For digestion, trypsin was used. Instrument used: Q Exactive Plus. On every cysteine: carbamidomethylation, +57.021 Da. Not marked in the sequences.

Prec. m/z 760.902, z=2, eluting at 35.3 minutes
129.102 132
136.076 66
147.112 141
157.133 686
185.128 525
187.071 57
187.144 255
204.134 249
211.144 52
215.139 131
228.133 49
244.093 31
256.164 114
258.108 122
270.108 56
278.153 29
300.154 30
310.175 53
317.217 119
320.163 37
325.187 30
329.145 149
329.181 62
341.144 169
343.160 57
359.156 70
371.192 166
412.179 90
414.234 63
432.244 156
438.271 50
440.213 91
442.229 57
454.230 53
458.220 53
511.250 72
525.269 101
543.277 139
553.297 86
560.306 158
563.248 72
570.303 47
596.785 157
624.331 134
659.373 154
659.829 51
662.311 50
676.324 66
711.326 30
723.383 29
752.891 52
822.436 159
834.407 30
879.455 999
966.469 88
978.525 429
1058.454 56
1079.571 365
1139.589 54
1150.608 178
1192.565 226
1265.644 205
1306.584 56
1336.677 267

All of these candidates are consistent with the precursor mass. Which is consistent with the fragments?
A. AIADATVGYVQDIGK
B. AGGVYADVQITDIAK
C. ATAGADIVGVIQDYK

A, which is AIADATVGYVQDIGK.

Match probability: 0.99
Marked peaks:
129.10  y1-H2O+
136.08  immonium Y
147.11  y1+
157.13  a2+
185.13  b2+
187.07  int(AD)
204.13  y2+
228.13  int(VQ)
244.09  int(QD)
256.16  b3+
258.11  int(ADA)
300.15  int(IAD)
317.22  y3+
320.16  int(VGY)
329.18  int(ATVG)
343.16  int(VQD)
359.16  int(ADAT)
371.19  b4+
414.23  y4-H2O+
432.24  y4+
442.23  b5+
525.27  b6-H2O+
543.28  b6+
560.31  y5+
624.33  b7-H2O+
659.37  y6+
659.83  y13-H2O++
822.44  y7+
879.46  y8+
978.53  y9+
1079.57  y10+
1150.61  y11+
1265.64  y12+
1336.68  y13+